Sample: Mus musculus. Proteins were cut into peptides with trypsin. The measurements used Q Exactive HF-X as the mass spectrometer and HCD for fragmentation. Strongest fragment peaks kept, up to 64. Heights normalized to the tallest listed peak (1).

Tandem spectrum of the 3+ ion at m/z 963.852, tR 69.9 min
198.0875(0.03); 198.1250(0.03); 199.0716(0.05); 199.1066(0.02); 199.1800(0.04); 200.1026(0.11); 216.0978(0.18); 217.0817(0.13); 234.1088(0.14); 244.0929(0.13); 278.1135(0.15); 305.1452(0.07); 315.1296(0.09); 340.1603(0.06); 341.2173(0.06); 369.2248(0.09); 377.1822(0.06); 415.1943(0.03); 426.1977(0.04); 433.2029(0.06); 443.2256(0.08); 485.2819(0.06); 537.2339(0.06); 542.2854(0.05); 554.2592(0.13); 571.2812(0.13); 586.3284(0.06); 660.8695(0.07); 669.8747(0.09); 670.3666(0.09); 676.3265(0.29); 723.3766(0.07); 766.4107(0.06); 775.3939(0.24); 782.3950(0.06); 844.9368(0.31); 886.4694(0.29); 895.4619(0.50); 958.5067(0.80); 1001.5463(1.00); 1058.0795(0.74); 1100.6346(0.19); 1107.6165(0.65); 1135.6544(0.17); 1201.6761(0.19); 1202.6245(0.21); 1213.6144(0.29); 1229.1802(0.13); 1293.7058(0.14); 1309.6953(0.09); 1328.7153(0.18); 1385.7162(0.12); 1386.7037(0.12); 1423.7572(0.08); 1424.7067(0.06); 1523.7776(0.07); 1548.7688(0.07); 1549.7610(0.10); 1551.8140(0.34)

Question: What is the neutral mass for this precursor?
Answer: The value is 2888.534 Da, the product of (m/z − 1.00728) and 3.

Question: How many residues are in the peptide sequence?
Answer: 27 residues.

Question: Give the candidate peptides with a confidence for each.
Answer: [-17.0265]-QLENRVVLTVSSGGQHTVLLVKDQAQS - 0.99

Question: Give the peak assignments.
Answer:
200.1026: int QA
216.0978: y2-18
217.0817: y2-17
234.1088: y2
244.0929: int EN
305.1452: y3
315.1296: int DQA
415.1943: y4-18
433.2029: y4
443.2256: int KDQA
660.8695: y12-18^2
669.8747: y12^2
676.3265: y6
723.3766: b6
775.3939: y7
844.9368: b16^2
895.4619: b17^2
1058.0795: b20^2
1100.6346: y10
1107.6165: b21^2
1135.6544: b10
1201.6761: y11
1229.1802: b23^2
1309.6953: b12
1328.7153: b25^2
1423.7572: b14
1551.8140: b15

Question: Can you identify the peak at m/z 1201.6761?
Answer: The signal at m/z 1201.6761 is annotated y11: the last 11 residues (TVLLVKDQAQS), charge 1+.